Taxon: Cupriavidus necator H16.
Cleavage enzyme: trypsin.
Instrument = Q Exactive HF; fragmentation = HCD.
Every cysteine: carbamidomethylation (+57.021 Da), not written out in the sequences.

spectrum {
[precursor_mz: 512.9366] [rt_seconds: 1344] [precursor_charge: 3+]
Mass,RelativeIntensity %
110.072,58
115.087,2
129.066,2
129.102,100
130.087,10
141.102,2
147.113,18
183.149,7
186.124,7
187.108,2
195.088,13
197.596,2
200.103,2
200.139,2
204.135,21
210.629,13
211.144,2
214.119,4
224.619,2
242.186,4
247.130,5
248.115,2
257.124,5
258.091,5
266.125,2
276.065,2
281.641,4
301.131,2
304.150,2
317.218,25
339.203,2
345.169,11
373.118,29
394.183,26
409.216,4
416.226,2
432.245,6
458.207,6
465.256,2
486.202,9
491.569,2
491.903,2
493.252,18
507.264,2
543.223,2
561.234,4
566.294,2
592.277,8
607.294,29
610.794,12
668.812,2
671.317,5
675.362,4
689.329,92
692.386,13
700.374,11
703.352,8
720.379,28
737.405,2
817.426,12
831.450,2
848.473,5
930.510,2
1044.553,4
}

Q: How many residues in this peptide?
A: 14 residues in total.

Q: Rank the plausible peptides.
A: HGAQVNLKPCDLGK
Estimated probability: 0.99

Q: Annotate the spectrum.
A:
y1-H2O	129.102
y6	689.329
H immonium	110.072
internal-PCD	373.118
b6	607.294
b7	720.379
b4	394.183
y3	317.218
y2	204.135
y1	147.113
b5	493.252
a7	692.386
b2	195.088
b11²⁺	610.794
y7	817.426
y13²⁺	700.374
y6²⁺	345.169
y1-NH3	130.087
internal-PCDL	486.202
y5	592.277
b7-NH3	703.352
y2-H2O	186.124
y4	432.245
internal-GAQ	257.124
internal-PC	258.091
b8	848.473
b5²⁺	247.130
y6-H2O	671.317
internal-LK	242.186
y9	1044.553
internal-VN	214.119
y7²⁺	409.216
b6²⁺	304.150
b3-H2O	248.115
internal-AQ	200.103
a5	465.256
b3	266.125
internal-PCDLG	543.223
b8-NH3	831.450
b4²⁺	197.596
internal-GA	129.066
y2-NH3	187.108
b8-NH3²⁺	416.226
y8	930.510
parent-NH3³⁺	507.264
internal-CD	276.065

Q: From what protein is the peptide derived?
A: 2-hydroxychromene-2-carboxylate isomerase (H16_A3134, Q0K712), residues 30 to 43.

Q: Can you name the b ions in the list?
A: b2, b3, b4, b5, b6, b7, b8 and b11.